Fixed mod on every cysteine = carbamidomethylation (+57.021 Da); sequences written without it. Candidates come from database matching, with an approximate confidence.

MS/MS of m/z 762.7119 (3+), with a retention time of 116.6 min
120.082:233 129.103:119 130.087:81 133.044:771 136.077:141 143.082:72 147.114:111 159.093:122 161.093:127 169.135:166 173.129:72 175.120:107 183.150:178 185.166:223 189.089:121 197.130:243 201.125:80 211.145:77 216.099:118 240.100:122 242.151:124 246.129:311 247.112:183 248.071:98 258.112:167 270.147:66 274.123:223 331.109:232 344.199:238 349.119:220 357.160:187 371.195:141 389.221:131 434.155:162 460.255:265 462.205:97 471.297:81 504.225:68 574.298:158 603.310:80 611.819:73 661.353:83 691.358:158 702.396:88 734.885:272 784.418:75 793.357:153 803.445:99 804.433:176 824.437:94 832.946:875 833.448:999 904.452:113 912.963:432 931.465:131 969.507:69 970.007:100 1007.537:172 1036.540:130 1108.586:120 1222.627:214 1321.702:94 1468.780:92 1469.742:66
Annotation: y1 +R = 175.120, y4 +PST = 460.255, y5 +N = 574.298, y6 +K = 702.396, y7 +T = 803.445, y9 +GF = 1007.537, y10 +T = 1108.586, y11 +N = 1222.627, y11++ = 611.819, y12 +V = 1321.702, y12++ = 661.353, y13 +F = 1468.780, y13++ = 734.885, y14++ +V = 784.418, y15++ +P = 832.946, y16++ +C = 912.963, y17++ +L = 969.507, b2 +TS = 189.089, b3 +C = 349.119, b4 +L = 462.205, y11-NH3++ = 603.310, y15-NH3++ = 824.437, y16-NH3++ = 904.452, b3-H2O = 331.109, a2 = 161.093, internal PV-CO = 169.135, internal PV = 197.130, internal NT = 216.099, internal CL-CO = 246.129, internal SC = 248.071, internal CL = 274.123, internal PVF = 344.199, internal CPV = 357.160, internal CLC = 434.155, immonium F = 120.082, immonium C(cam) = 133.044, y15++ iso1 = 833.448, y17++ iso1 = 970.007
Ranking: {"TSCLCPVFVNTGFTKNPSTR": "99%"}
Elemental formula: C98H156N28O31S2
Monoisotopic mass: 2285.0933 Da
Bonds covered: 15 of 19
Observed mass: 2285.114 Da
Residues whose order the peaks leave open: T1-S2, G12-F13, P17-T19

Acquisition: Source organism: Homo sapiens. Conditions of this sample: method: Q Exactive, LC-MS/MS. The peptides come from proteins digested with trypsin. For these spectra the fragmentation method was HCD.